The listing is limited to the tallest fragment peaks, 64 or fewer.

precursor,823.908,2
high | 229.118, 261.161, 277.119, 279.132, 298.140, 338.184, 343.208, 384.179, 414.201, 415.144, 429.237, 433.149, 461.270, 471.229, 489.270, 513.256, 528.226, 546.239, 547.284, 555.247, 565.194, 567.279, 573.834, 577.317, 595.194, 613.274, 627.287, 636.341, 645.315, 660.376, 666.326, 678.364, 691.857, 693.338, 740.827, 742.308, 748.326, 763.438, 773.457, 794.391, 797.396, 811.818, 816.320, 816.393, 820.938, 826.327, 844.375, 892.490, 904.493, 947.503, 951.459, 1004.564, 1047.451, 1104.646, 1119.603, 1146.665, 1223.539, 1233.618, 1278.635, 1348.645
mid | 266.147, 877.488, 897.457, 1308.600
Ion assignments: 904.493 -> y7 | 547.284 -> y4 | 660.376 -> y5 | 1348.645 -> y11 | 414.201 -> b4 | 666.326 -> y11-NH3^2+ | 773.457 -> y6 | 1233.618 -> y10
Best hit: LANDDDVMLLDWVK
Conf.: 90%
Monoisotopic mass: 1645.8022 Da; Bonds covered: 6 of 13; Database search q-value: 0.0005; Order not fixed by the main ion series: L1-N3, D5-V7, D11-K14

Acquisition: In terms of species, the sample is from Arabidopsis thaliana. Recorded for this sample: extract: IgG bead affinity purification, in-gel tryptic digest. The proteins had been digested by trypsin. Instrument: maXis.